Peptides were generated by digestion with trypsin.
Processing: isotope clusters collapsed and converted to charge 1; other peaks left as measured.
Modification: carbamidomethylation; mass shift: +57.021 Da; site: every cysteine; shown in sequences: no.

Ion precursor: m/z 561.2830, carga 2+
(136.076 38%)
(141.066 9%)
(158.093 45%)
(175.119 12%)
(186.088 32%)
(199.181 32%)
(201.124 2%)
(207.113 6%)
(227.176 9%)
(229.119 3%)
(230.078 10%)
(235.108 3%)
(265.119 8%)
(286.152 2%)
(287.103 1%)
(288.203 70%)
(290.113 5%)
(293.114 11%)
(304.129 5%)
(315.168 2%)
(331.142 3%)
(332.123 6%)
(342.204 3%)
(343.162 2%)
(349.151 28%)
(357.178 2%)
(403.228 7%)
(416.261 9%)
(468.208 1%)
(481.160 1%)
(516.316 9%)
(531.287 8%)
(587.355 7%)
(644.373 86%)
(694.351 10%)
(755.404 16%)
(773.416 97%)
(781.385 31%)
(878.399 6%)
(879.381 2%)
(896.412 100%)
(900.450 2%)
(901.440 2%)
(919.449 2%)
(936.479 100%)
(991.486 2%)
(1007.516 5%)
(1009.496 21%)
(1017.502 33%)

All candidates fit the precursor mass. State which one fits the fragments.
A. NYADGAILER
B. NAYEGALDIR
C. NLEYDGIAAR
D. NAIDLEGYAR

Choice B, NAYEGALDIR. Matches among the b and y ions: 4 for A, 11 for B, 3 for C and 4 for D.

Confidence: confident
Annotated peaks:
* 136.08 = Y immonium
* 158.09 = a2
* 175.12 = y1
* 186.09 = b2
* 201.12 = internal-LD-CO
* 207.11 = internal-AY-CO
* 229.12 = internal-LD
* 235.11 = internal-AY
* 265.12 = internal-YE-CO
* 288.20 = y2
* 293.11 = internal-YE
* 331.14 = b3-H2O
* 332.12 = b3-NH3
* 342.20 = internal-LDI
* 349.15 = b3
* 357.18 = internal-GALD
* 403.23 = y3
* 516.32 = y4
* 587.36 = y5
* 644.37 = y6
* 755.40 = y7-H2O
* 773.42 = y7
* 919.45 = y8-NH3
* 936.48 = y8
* 1007.52 = y9